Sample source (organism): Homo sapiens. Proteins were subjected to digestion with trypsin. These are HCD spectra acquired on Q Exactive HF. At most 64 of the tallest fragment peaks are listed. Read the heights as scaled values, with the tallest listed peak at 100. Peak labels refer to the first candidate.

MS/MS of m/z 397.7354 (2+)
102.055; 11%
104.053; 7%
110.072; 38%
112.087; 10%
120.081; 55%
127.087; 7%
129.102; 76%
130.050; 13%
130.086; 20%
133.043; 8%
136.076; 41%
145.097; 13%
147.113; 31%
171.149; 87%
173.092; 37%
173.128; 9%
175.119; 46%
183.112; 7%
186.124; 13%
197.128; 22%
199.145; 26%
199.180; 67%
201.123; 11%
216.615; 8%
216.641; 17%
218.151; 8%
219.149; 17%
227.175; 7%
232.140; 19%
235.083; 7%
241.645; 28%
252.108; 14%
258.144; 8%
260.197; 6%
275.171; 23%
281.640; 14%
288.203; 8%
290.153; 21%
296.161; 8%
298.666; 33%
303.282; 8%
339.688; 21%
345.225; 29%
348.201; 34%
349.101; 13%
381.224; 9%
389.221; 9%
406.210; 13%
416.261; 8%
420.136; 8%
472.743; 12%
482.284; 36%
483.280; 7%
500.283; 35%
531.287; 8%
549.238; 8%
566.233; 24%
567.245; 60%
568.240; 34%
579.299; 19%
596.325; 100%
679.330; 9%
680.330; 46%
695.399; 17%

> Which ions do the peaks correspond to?
175.119  y1
232.140  y2
345.225  y3
482.284  y4
241.645  y4^2+
596.325  y5
298.666  y5^2+
695.399  y6
348.201  y6^2+
199.145  b2
579.299  y5-NH3
290.153  y5-NH3^2+
339.688  y6-NH3^2+
296.161  b3-NH3
171.149  a2
389.221  parent-NH3^2+
110.072  imm. H
112.087  imm. R-NH3

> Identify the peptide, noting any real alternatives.
VVNHLGR, 0.99

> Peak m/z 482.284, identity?
The signal at m/z 482.284 corresponds to y4, namely the last 4 residues (HLGR), charge 1+.

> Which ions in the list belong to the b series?
b2.

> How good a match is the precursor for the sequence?
Computed m/z 397.7352, giving +0.5 ppm error.